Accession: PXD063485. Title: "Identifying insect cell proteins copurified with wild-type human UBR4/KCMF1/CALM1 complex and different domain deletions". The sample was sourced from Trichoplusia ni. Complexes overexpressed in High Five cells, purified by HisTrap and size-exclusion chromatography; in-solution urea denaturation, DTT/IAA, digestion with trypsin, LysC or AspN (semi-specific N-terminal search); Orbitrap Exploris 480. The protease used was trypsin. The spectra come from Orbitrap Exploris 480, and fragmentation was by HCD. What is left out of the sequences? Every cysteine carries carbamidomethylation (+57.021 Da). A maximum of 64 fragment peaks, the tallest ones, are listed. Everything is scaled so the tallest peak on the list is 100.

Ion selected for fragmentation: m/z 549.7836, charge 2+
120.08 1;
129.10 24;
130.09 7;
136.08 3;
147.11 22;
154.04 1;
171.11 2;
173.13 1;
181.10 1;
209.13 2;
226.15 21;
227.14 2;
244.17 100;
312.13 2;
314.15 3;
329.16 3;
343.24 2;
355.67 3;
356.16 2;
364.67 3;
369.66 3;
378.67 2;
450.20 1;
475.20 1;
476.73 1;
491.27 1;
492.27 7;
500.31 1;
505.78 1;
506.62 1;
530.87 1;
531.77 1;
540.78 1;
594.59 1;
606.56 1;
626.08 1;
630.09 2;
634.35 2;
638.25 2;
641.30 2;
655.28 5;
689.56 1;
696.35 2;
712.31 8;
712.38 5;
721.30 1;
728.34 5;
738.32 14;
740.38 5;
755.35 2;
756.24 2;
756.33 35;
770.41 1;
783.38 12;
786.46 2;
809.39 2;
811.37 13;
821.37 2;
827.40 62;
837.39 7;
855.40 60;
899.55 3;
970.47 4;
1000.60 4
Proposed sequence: DGRYYTVPK
Confidence in the match: firm
Mods: none; Calculated monoisotopic mass: 1097.5506 Da; Cleavages seen: 6 of 8; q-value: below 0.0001; Species: Trichoplusia ni; Precursor neutral mass: 1097.553 Da
Assignments: 129.10 = y1-H2O; 130.09 = y1-NH3; 136.08 = imm Y; 147.11 = y1; 226.15 = y2-H2O; 227.14 = y2-NH3; 244.17 = y2; 312.13 = b3-NH3; 329.16 = b3; 343.24 = y3; 369.66 = b6-H2O++; 378.67 = b6++; 475.20 = b4-NH3; 476.73 = b8++; 492.27 = y8++; 540.78 = parent-H2O++; 638.25 = b5-NH3; 655.28 = b5; 728.34 = a6; 738.32 = b6-H2O; 756.33 = b6; 770.41 = y6; 827.40 = a7; 837.39 = b7-H2O; 855.40 = b7